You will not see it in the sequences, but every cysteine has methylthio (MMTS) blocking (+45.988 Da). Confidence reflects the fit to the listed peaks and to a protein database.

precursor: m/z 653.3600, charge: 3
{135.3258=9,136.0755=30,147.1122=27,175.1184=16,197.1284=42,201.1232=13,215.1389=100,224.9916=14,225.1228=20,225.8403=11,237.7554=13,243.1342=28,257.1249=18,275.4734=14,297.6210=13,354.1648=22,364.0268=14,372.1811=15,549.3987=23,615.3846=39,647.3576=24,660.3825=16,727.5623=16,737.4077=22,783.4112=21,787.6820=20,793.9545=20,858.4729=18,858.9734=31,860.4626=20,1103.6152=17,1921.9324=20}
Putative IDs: {"EIELKDKLENMGAQLVK": "90%"}
Modifications: none | Formula: C85H148N22O28S | Theoretical neutral mass: 1957.0554 Da | Error: +1.4 ppm | Share of listed intensity explained: 56% | Bonds covered: 6 of 16 | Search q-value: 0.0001 | Observed mass: 1957.058 Da | Residues the ladder does not order: E1-I2, K5-E9, N10-M11, G12-V16
Interpreted peaks:
y(1): 147.11
a(2): 215.14
b(2)-H2O: 225.12
b(2): 243.13
internal GAQ: 257.12
b(3)-H2O: 354.16
b(3): 372.18
y(6): 615.38
parent-H2O 3+: 647.36
y(13) 2+: 737.41
y(14) 2+: 793.95
y(15) 2+: 858.47
y(15) 2+ iso1: 858.97
y(8): 860.46

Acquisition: The peptides result from digestion with trypsin. The mass spectrometer used for acquisition was Q Exactive.